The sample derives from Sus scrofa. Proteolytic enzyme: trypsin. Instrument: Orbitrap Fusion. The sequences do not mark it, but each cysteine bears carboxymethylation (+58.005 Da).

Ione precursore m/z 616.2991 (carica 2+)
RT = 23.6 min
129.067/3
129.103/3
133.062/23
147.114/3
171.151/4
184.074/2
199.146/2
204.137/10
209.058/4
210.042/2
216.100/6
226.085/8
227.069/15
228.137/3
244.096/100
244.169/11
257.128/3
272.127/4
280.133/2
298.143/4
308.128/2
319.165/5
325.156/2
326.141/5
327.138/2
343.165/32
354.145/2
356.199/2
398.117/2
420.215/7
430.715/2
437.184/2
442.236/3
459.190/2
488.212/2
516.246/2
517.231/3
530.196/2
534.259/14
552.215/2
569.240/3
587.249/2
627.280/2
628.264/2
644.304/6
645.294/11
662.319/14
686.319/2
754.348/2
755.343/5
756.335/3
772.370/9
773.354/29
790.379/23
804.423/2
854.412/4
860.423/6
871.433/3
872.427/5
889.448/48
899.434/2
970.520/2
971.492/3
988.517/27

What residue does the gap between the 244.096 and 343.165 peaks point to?
The spacing comes out at 99.069. That corresponds to valine (V), residue mass 99.068.

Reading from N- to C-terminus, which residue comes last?
K = lysine.

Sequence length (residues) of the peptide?
11 residues long.

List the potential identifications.
  DQVVQQNTDGK - 0.99

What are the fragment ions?
244.096 = b_2; 889.448 = y_8; 343.165 = b_3; 773.354 = y_7-17; 988.517 = y_9; 790.379 = y_7; 227.069 = b_2-17; 662.319 = y_6; 534.259 = y_5; 645.294 = y_6-17; 204.137 = y_2; 772.370 = y_7-18; 226.085 = b_2-18; 420.215 = y_4; 216.100 = a_2; 644.304 = y_6-18; 319.165 = y_3; 872.427 = y_8-17; 326.141 = b_3-17; 171.151 = int(VV-28); 971.492 = y_9-17; 871.433 = y_8-18; 129.103 = y_1-18; 228.137 = int(QV); 442.236 = b_4; 517.231 = y_5-17; 257.128 = int(QQ); 147.114 = y_1; 325.156 = b_3-18; 459.190 = int(QNTD); 199.146 = int(VV); 516.246 = y_5-18; 356.199 = int(VQQ)